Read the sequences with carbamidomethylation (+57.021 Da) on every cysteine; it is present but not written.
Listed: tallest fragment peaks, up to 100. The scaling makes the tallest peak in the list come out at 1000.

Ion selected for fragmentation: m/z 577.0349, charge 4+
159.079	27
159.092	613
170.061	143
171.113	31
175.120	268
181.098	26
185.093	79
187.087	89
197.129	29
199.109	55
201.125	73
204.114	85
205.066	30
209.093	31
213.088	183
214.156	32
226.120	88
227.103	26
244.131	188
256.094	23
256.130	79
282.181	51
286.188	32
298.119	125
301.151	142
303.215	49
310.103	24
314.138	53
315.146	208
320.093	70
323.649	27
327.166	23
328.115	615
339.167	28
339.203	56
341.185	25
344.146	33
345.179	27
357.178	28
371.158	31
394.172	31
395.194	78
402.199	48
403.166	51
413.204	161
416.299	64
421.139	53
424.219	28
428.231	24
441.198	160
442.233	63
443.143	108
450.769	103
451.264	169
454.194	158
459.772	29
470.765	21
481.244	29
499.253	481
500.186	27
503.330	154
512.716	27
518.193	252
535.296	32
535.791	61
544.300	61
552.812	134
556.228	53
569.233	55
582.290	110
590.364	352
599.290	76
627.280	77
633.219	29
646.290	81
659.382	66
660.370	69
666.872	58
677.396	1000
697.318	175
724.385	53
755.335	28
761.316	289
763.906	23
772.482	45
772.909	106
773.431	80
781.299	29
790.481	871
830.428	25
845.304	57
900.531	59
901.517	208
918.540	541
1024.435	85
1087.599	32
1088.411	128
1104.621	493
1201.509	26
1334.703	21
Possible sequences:
1. KDPTGM[Oxidation]DPDDIWQLSSSLKR, 99%
PTMs: oxidation on M6; Chemical formula: C98H157N27O35S; Calculated monoisotopic mass: 2304.1056 Da; Intensity explained: 82%; Cleavages seen: 17 of 19; Protein: Signal peptidase complex subunit 2 (SPCS2, Q15005); Taxon: Homo sapiens; Neutral mass: 2304.110 Da; Stretches of unproven order: K1-D2, D10-I11
Fragment assignments: 175.120 -> y1 +R, 303.215 -> y2 +K, 416.299 -> y3 +L, 503.330 -> y4 +S, 590.364 -> y5 +S, 677.396 -> y6 +S, 339.203 -> y6++, 790.481 -> y7 +L, 918.540 -> y8 +Q, 459.772 -> y8++, 1104.621 -> y9 +W, 552.812 -> y9++, 666.872 -> y11++ +DI, 724.385 -> y12++ +D, 772.909 -> y13++ +P, 830.428 -> y14++ +D, 244.131 -> b2 +KD, 341.185 -> b3 +P, 442.233 -> b4 +T, 499.253 -> b5 +G, 646.290 -> b6 +M[Oxidation], 323.649 -> b6++, 761.316 -> b7 +D, 1201.509 -> b11, 286.188 -> y2-NH3, 659.382 -> y6-H2O, 660.370 -> y6-NH3, 900.531 -> y8-H2O, 901.517 -> y8-NH3, 450.769 -> y8-H2O++, 451.264 -> y8-NH3++, 1087.599 -> y9-NH3, 544.300 -> y9-NH3++, 763.906 -> y13-H2O++, 226.120 -> b2-H2O, 227.103 -> b2-NH3, 424.219 -> b4-H2O, 481.244 -> b5-H2O, 582.290 -> b6-CH4SO, 697.318 -> b7-CH4SO, 159.079 -> int. TG, 171.113 -> int. PT-CO, 181.098 -> int. PT-H2O, 185.093 -> int. DP-CO, 199.109 -> int. PT, 201.125 -> int. LS, 205.066 -> int. GM[Oxidation], 213.088 -> int. DP, 256.130 -> int. PTG, 314.138 -> int. DPT, 315.146 -> int. WQ, 320.093 -> int. GM[Oxidation]D, 328.115 -> int. DPD, 344.146 -> int. DDI, 371.158 -> int. DPTG, 403.166 -> int. PTGM[Oxidation], 421.139 -> int. TGM[Oxidation]D, 428.231 -> int. IWQ, 441.198 -> int. PDDI, 443.143 -> int. DPDD, 518.193 -> int. PTGM[Oxidation]D, 627.280 -> int. PDDIW, 755.335 -> int. PDDIWQ, 159.092 -> Imm-W

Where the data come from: Species of origin: Homo sapiens. Recorded for this sample: material: cultured colon cancer cells; method: Q Exactive LC-MS/MS. Protease used: trypsin. Peptides were fragmented with HCD.